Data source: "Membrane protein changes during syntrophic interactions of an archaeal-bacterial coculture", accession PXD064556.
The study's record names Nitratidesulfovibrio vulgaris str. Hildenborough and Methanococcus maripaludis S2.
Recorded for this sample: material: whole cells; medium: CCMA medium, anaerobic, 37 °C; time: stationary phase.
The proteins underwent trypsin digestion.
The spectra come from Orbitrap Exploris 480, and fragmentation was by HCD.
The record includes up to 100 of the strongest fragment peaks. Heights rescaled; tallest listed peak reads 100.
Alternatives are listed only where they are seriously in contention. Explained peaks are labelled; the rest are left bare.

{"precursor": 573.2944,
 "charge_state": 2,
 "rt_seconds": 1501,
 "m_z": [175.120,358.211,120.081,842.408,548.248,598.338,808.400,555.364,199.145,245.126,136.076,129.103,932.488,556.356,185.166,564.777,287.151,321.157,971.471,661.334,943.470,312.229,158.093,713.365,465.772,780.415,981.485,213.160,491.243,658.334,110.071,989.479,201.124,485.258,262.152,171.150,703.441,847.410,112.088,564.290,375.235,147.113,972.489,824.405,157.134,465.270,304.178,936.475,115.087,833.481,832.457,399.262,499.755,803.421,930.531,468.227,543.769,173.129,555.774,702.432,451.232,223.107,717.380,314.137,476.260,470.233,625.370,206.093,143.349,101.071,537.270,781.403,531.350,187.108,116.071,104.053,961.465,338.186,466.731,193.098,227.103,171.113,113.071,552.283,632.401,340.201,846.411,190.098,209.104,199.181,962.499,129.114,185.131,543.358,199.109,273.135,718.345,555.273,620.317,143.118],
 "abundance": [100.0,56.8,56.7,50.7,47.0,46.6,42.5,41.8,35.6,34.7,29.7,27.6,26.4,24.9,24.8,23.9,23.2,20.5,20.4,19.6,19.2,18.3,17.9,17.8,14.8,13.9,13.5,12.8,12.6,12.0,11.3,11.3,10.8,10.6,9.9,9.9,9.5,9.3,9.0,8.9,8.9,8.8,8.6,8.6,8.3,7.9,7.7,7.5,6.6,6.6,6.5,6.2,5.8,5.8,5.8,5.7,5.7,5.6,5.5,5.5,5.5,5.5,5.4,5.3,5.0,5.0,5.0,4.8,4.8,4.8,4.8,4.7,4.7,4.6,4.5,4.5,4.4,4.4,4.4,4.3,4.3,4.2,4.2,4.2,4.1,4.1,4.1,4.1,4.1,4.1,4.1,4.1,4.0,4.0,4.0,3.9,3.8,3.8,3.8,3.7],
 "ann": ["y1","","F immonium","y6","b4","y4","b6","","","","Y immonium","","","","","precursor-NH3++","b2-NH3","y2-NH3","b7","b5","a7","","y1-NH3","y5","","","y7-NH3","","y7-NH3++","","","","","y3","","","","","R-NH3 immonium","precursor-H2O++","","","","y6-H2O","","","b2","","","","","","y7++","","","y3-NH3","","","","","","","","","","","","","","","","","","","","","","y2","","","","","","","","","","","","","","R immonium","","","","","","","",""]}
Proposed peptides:
* FREDLFYR - 99%
Chemical formula: C54H76N14O14
Monoisotopic mass: 1144.5665 Da
Matched intensity: 47%
Cleavages seen: 7 of 7
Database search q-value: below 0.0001
Observed mass: 1144.574 Da
Residues whose order the peaks leave open: none